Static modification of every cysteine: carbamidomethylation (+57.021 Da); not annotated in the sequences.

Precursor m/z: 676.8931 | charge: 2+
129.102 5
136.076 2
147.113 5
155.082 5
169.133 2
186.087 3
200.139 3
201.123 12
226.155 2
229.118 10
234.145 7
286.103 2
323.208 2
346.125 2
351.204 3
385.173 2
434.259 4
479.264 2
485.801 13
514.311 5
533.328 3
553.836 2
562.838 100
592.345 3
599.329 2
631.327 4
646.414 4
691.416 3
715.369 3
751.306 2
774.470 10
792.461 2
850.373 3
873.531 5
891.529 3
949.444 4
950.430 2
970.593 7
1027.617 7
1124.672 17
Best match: VEPGPVQIVTVSK [99%]
PTMs: none
Formula: C61H105N15O19
Calculated mass: 1351.7711 Da
Mass error: +0.4 ppm
Bond coverage: 9 of 12
Precursor neutral mass: 1351.772 Da
Order not fixed by the main ion series: V1-E2, P5-V6, T10-V11
Ions assigned: y1-H2O 129.102, y1 147.113, internal PG 155.082, a2 201.123, b2 229.118, y2 234.145, internal PGPV 351.204, y4 434.259, internal PGPVQ 479.264, y9++ 485.801, y10++ 514.311, y5 533.328, y11-H2O++ 553.836, y11++ 562.838, internal PGPVQI 592.345, y6 646.414, y7 774.470, y9 970.593, y10 1027.617, y11 1124.672

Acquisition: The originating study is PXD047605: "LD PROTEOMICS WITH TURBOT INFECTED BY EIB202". Sample: Scophthalmus maximus. Sample details: material: liver lipid droplets; time: 48 hours post-injection; treatment: PBS injection (control). Proteolysis was carried out with trypsin. These are HCD spectra acquired on Q Exactive HF.